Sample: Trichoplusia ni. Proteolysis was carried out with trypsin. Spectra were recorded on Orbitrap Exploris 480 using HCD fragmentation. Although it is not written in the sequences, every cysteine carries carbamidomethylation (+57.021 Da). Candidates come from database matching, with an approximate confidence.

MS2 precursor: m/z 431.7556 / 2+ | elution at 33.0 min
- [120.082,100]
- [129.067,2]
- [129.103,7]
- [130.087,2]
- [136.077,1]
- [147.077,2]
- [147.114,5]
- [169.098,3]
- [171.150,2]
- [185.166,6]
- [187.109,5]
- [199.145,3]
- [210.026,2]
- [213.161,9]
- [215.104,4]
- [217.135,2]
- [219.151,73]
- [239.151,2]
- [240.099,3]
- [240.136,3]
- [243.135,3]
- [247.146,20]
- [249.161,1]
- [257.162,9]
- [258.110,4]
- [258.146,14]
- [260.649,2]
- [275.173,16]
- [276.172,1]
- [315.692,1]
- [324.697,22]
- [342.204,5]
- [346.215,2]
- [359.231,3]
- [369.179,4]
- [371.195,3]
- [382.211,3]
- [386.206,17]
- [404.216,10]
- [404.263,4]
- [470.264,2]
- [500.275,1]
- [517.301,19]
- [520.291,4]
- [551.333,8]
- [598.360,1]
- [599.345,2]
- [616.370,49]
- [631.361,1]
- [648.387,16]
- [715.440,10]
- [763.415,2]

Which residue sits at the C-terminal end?
Lysine, i.e. K.

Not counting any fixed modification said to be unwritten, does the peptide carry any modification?
Nope.

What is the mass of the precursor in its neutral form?
Computed: 861.497 Da. Method: (m/z − 1.00728) × 2.

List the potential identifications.
FVVLEQK
P(correct): 99%
Alternatives: none close

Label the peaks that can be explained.
147.114 (y1) | 275.173 (y2) | 404.216 (y3) | 517.301 (y4) | 616.370 (y5) | 715.440 (y6) | 247.146 (b2) | 346.215 (b3) | 129.103 (y1-H2O) | 130.087 (y1-NH3) | 257.162 (y2-H2O) | 258.146 (y2-NH3) | 386.206 (y3-H2O) | 500.275 (y4-NH3) | 598.360 (y5-H2O) | 599.345 (y5-NH3) | 219.151 (a2) | 171.150 (int(VV-CO)) | 185.166 (int(VL-CO)) | 199.145 (int(VV)) | 213.161 (int(VL)) | 240.099 (int(EQ-H2O)) | 243.135 (int(LE)) | 258.110 (int(EQ)) | 342.204 (int(VLE)) | 371.195 (int(LEQ)) | 470.264 (int(VLEQ)) | 120.082 (F immonium)

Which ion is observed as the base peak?
m/z 120.082 represents F immonium, namely the immonium ion of phenylalanine.

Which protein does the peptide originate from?
WD repeat-containing protein 26 (LOC113497806, A0A7E5VZ16), residues 115 to 121.

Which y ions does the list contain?
y1, y2, y3, y4, y5 and y6.